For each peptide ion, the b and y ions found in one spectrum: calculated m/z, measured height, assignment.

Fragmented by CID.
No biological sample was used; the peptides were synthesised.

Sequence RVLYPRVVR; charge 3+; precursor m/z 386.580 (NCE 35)
175.119|0.453 = y1
185.134|0.021 = b3^2
187.132|0.020 = y3^2
256.177|0.128 = b2
265.182|0.021 = y4^2
266.666|0.008 = b4^2
274.187|0.156 = y2
313.708|0.165 = y5^2
315.192|0.013 = b5^2
369.261|1.000 = b3
373.256|0.489 = y3
393.243|0.244 = b6^2
395.240|0.107 = y6^2
442.777|0.224 = b7^2
451.782|0.490 = y7^2
492.311|0.317 = b8^2
501.316|0.799 = y8^2
529.357|0.020 = y4
532.324|0.532 = b4
626.410|0.032 = y5
629.377|0.021 = b5
785.478|0.001 = b6
789.473|0.006 = y6
884.547|0.004 = b7
902.557|0.013 = y7
1001.625|0.001 = y8

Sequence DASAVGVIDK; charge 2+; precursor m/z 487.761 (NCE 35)
147.113|0.008 = y1
187.071|0.191 = b2
262.140|0.078 = y2
274.103|0.106 = b3
315.695|0.002 = y6^2
345.140|0.162 = b4
351.213|0.002 = y7^2
375.224|0.175 = y3
394.729|0.112 = y8^2
430.248|0.011 = y9^2
444.209|0.564 = b5
474.292|0.080 = y4
501.230|0.051 = b6
531.314|1.000 = y5
600.299|0.141 = b7
630.382|0.540 = y6
701.419|0.307 = y7
713.383|0.081 = b8
788.451|0.725 = y8
828.410|0.042 = b9
859.488|0.001 = y9

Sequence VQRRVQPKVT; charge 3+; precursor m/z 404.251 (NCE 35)
120.066|0.042 = y1
174.118|0.001 = y3^2
219.134|0.034 = y2
228.134|0.003 = b2
286.674|0.001 = y5^2
320.206|0.005 = b5^2
336.208|0.001 = y6^2
384.235|0.400 = b3
414.259|0.002 = y7^2
432.762|0.016 = b7^2
444.282|0.009 = y4
492.309|0.001 = y8^2
496.809|0.823 = b8^2
540.336|0.002 = b4
546.343|1.000 = b9^2
572.340|0.001 = y5
639.405|0.001 = b5
671.409|0.002 = y6
767.464|0.001 = b6
864.516|0.001 = b7
992.611|0.001 = b8

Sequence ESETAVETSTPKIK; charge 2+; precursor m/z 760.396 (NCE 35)
260.197|0.033 = y2
346.124|0.019 = b3
388.292|0.021 = y3
447.172|0.037 = b4
452.261|0.013 = y8^2
485.345|0.403 = y4
518.209|0.077 = b5
537.314|0.038 = y10^2
586.392|0.151 = y5
587.838|0.110 = y11^2
617.278|0.122 = b6
630.801|0.025 = b12^2
652.359|0.121 = y12^2
673.424|0.280 = y6
695.875|0.140 = y13^2
746.320|0.062 = b7
774.472|0.458 = y7
847.368|0.040 = b8
903.515|1.000 = y8
934.400|0.020 = b9
1002.583|0.624 = y9
1035.448|0.028 = b10
1073.620|0.201 = y10
1174.668|0.145 = y11
1260.595|0.029 = b12
1303.710|0.024 = y12
1373.679|0.132 = b13

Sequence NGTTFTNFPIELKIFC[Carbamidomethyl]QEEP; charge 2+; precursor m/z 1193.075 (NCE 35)
374.156|0.034 = y3
374.167|0.034 = b4
502.214|0.040 = y4
521.235|0.017 = b5
622.283|0.032 = b6
646.813|0.036 = y10^2
662.245|0.040 = y5
703.355|0.068 = y11^2
732.380|0.066 = b13^2
736.326|0.076 = b7
788.922|0.072 = b14^2
809.313|0.098 = y6
825.416|0.115 = y13^2
862.456|0.151 = b15^2
882.437|0.074 = y14^2
883.394|0.168 = b8
922.398|0.071 = y7
942.472|0.056 = b16^2
980.447|0.105 = b9
1006.495|0.274 = y16^2
1006.501|0.274 = b17^2
1050.492|0.180 = y8
1093.531|0.134 = b10
1107.543|0.142 = y18^2
1136.054|1.000 = y19^2
1163.577|0.208 = y9
1292.619|0.124 = y10
1335.658|0.132 = b12
1463.753|0.084 = b13
1502.756|0.275 = y12
1576.837|0.119 = b14
1649.824|0.120 = y13
1723.905|0.161 = b15
1763.867|0.053 = y14
1864.915|0.048 = y15
1883.936|0.048 = b16

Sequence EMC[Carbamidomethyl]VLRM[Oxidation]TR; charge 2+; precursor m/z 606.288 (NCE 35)
175.119|0.023 = y1
261.090|0.020 = b2
276.167|0.043 = y2
290.155|0.006 = y4^2
346.697|0.008 = y5^2
396.231|0.016 = y6^2
421.121|0.038 = b3
423.202|0.076 = y3
468.709|0.027 = b7^2
476.247|0.046 = y7^2
519.232|0.034 = b8^2
520.189|0.057 = b4
541.767|1.000 = y8^2
579.303|0.062 = y4
633.273|0.031 = b5
692.387|0.003 = y5
789.375|0.078 = b6
791.456|0.015 = y6
936.410|0.045 = b7
951.486|0.016 = y7
1037.458|0.077 = b8
1082.527|0.002 = y8